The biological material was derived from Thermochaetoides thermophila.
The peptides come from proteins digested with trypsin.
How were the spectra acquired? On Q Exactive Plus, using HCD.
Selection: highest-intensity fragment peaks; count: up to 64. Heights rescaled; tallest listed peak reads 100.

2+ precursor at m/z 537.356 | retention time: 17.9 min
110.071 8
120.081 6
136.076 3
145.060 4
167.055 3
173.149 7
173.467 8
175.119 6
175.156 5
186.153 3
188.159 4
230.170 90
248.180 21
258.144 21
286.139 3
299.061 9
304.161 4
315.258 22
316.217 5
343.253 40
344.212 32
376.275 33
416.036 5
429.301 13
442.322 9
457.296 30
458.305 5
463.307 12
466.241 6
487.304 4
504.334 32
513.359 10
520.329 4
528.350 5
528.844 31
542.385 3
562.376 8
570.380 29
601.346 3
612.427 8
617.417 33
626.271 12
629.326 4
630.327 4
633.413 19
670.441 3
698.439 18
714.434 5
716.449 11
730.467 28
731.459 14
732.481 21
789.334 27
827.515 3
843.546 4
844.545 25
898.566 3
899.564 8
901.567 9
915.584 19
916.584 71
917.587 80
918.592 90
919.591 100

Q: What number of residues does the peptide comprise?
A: It contains 7 residues.

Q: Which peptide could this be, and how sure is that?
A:
#1 [+229.1629]-IGGLGAK[+229.1629]	90%

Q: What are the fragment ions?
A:
- whole tag, 230.170
- a1, 315.258
- b1, 343.253
- y1, 376.275
- a3, 429.301
- b3, 457.296
- y3-NH3, 487.304
- y3, 504.334
- precursor-H2O++, 528.350
- precursor-NH3++, 528.844
- a4, 542.385
- b4, 570.380
- y4, 617.417
- a6, 670.441
- b6, 698.439
- y6-NH3, 714.434
- y6, 731.459

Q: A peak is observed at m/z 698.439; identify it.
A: The peak at m/z 698.439 belongs to b6, i.e. the first 6 residues (IGGLGA), charge 1+.

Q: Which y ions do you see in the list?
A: y1, y3, y4 and y6.

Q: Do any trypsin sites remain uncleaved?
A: None were missed.

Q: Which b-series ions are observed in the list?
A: b1, b3, b4 and b6.